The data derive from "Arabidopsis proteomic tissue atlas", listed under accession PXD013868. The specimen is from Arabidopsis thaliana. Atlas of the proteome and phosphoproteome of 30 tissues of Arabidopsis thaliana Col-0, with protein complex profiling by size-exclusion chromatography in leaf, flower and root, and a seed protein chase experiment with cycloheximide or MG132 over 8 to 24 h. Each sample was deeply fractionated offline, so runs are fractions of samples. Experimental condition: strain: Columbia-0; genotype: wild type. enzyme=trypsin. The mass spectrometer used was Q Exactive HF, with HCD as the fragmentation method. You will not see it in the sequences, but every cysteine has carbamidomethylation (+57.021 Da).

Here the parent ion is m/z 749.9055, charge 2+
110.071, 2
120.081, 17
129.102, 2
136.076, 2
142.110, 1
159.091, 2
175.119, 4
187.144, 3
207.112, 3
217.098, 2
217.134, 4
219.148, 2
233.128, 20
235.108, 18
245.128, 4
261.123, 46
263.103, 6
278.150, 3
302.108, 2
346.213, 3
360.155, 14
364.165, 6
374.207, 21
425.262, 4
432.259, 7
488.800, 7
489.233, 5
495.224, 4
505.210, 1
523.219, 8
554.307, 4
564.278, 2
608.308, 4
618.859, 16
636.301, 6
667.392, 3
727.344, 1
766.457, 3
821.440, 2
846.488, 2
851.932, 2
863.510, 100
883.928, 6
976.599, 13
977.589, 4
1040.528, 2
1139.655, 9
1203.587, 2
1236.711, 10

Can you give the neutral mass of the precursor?
1497.796 Da. Working: subtract the proton mass 1.00728 from the m/z, then multiply by 2.

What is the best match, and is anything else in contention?
1. DFPYLPVLEHLR [very strong]

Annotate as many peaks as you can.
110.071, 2 [immonium H]
120.081, 17 [immonium F]
129.102, 2 [?]
136.076, 2 [immonium Y]
142.110, 1 [?]
159.091, 2 [?]
175.119, 4 [y1]
187.144, 3 [?]
207.112, 3 [?]
217.098, 2 [?]
217.134, 4 [internal-FP-28]
219.148, 2 [?]
233.128, 20 [internal-PY-28]
235.108, 18 [a2]
245.128, 4 [internal-FP]
261.123, 46 [internal-PY]
263.103, 6 [b2]
278.150, 3 [?]
302.108, 2 [?]
346.213, 3 [?]
360.155, 14 [b3]
364.165, 6 [?]
374.207, 21 [internal-PYL]
425.262, 4 [y3]
432.259, 7 [y7^2+]
488.800, 7 [y8^2+]
489.233, 5 [?]
495.224, 4 [a4]
505.210, 1 [b4-18]
523.219, 8 [b4]
554.307, 4 [y4]
564.278, 2 [?]
608.308, 4 [a5]
618.859, 16 [y10^2+]
636.301, 6 [b5]
667.392, 3 [y5]
727.344, 1 [?]
766.457, 3 [y6]
821.440, 2 [?]
846.488, 2 [y7-17]
851.932, 2 [?]
863.510, 100 [y7]
883.928, 6 [?]
976.599, 13 [y8]
977.589, 4 [?]
1040.528, 2 [?]
1139.655, 9 [y9]
1203.587, 2 [?]
1236.711, 10 [y10]